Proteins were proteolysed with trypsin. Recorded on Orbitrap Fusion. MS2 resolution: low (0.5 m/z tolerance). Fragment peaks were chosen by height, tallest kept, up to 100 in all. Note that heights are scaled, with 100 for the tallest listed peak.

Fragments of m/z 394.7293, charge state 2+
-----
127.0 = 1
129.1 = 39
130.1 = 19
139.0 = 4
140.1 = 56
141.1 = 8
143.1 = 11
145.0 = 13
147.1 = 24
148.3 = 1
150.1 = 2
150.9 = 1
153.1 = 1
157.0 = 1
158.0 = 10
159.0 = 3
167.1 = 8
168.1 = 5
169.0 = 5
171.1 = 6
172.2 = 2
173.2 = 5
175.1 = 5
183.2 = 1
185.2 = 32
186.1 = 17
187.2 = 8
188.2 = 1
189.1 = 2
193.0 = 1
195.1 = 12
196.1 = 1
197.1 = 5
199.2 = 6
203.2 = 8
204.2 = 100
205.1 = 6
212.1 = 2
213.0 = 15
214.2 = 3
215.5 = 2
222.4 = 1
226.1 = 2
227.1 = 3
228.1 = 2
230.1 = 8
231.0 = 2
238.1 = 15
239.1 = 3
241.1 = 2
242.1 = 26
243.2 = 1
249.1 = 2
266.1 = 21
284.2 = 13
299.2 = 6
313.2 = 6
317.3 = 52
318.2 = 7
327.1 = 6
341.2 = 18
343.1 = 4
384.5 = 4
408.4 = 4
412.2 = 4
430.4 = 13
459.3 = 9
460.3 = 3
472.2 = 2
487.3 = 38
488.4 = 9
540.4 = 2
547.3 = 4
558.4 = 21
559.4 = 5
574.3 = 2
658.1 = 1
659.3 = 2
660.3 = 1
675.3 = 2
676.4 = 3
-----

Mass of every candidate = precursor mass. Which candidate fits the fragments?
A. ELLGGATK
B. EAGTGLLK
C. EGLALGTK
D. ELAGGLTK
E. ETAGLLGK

Option E: ETAGLLGK. The b and y ions that match come to 4 for A, 5 for B, 3 for C, 4 for D and 10 for E.

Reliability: very high
Matched peaks: y2 204.2 | y3 317.3 | y1-H2O 129.1 | y5 487.3 | y1 147.1 | y6 558.4 | b4-H2O 341.2 | b2-H2O 213.0 | b3-H2O 284.2 | y4 430.4 | y5+i 488.4 | a2 203.2 | y3-H2O 299.2 | y6+i 559.4